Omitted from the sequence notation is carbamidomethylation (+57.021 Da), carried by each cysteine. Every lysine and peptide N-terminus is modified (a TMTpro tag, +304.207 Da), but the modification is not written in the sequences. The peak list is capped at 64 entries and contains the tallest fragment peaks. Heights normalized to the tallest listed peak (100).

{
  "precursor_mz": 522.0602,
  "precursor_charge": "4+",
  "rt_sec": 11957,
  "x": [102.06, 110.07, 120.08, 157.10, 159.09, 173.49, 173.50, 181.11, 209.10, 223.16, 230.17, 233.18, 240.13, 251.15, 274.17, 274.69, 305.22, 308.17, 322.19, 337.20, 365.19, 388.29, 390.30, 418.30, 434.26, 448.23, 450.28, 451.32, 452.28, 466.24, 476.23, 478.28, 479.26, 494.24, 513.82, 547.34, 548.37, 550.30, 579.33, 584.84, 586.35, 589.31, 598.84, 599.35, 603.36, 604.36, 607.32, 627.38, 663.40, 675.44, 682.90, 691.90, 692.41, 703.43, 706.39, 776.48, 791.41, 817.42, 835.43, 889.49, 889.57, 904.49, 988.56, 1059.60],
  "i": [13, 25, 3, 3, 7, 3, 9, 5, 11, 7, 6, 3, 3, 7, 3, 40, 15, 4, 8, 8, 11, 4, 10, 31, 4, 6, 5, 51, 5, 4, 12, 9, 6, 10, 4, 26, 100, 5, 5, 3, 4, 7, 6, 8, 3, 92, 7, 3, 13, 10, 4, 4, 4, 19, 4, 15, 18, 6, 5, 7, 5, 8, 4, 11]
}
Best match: LEGVEGVAHIIDPK - 99%
Formula: C82[13C]14H159N19[15N]4O27 | Calculated mass: 2084.2127 Da | Intensity explained: 76% | Protein's organism: Mus musculus
Ions assigned: 451.32 [y1], 548.37 [y2], 274.69 [y2 2+], 663.40 [y3], 776.48 [y4], 889.57 [y5], 513.82 [y6 2+], 627.38 [y9 2+], 691.90 [y10 2+], 418.30 [b1], 547.34 [b2], 604.36 [b3], 703.43 [b4], 889.49 [b6], 988.56 [b7], 1059.60 [b8], 598.84 [b9 2+], 682.90 [y10-H2O 2+], 586.35 [b3-H2O], 390.30 [a1], 675.44 [a4], 157.10 [internal GV], 181.11 [internal AH-CO], 209.10 [internal AH], 223.16 [internal HI-CO], 251.15 [internal HI], 308.17 [internal VAH], 322.19 [internal AHI], 365.19 [internal GVAH], 479.26 [internal HIID], 102.06 [Imm-E], 110.07 [Imm-H], 305.22 [cleaved tag], 692.41 [y10 2+ M+1]

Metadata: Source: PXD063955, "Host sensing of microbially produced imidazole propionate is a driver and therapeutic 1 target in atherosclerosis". Material from Mus musculus was analysed. Cleavage enzyme: trypsin. Instrument = Orbitrap Fusion; fragmentation = HCD.